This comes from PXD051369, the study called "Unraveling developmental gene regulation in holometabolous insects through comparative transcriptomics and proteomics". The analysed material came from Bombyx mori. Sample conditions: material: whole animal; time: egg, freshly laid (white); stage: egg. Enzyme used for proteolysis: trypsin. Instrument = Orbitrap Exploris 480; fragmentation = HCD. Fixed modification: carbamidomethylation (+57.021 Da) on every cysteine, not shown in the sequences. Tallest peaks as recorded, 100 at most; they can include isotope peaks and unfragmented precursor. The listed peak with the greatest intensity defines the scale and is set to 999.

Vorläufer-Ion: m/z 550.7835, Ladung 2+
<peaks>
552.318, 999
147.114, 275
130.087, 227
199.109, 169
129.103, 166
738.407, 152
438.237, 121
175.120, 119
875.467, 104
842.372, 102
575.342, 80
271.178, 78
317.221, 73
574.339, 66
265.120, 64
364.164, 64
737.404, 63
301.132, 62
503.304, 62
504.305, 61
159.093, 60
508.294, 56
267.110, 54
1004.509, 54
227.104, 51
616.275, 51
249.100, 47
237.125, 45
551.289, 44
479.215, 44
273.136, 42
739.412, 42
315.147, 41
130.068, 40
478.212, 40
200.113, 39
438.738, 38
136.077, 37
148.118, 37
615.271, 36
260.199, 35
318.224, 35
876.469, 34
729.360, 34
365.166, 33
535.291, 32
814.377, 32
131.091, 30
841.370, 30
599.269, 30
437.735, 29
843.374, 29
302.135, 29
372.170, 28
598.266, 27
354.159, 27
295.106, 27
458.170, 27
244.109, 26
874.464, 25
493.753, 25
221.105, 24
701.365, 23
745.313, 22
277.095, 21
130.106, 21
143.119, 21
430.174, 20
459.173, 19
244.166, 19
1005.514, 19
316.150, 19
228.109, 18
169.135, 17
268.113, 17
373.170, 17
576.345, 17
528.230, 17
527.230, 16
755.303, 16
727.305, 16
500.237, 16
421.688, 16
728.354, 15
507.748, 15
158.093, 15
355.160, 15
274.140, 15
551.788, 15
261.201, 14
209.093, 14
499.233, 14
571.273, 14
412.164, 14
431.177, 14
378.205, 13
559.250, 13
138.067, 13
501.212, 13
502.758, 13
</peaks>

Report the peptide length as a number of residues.
The peptide has 9 residues.

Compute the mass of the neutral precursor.
It comes to 1099.552 Da, via (m/z − 1.00728) × 2.

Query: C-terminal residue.
K (lysine).

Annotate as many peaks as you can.
147.114 y1; 260.199 y2; 317.221 y3; 503.304 y4; 574.339 y5; 737.404 y6; 874.464 y7; 437.735 y7²⁺; 227.104 b2; 364.164 b3; 527.230 b4; 598.266 b5; 841.370 b7; 129.103 y1-H2O; 130.087 y1-NH3; 209.093 b2-H2O; 199.109 a2; 499.233 a4; 315.147 int(AWG); 372.170 int(HYA); 412.164 int(EHY-H2O); 430.174 int(EHY); 478.212 int(YAWG); 501.212 int(EHYA); 136.077 Y immonium; 159.093 W immonium; 130.106 y1-H2O 13C; 131.091 y1-NH3 13C; 148.118 y1 13C; 200.113 a2 13C; 228.109 b2 13C; 261.201 y2 13C; 316.150 int(AWG) 13C; 318.224 y3 13C; 365.166 b3 13C

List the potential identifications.
PEHYAWGIK
Certainty: 0.99

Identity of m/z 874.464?
m/z 874.464 is assigned as y7, that is, the last 7 residues (HYAWGIK), charge 1+.

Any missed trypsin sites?
Missed sites: 0.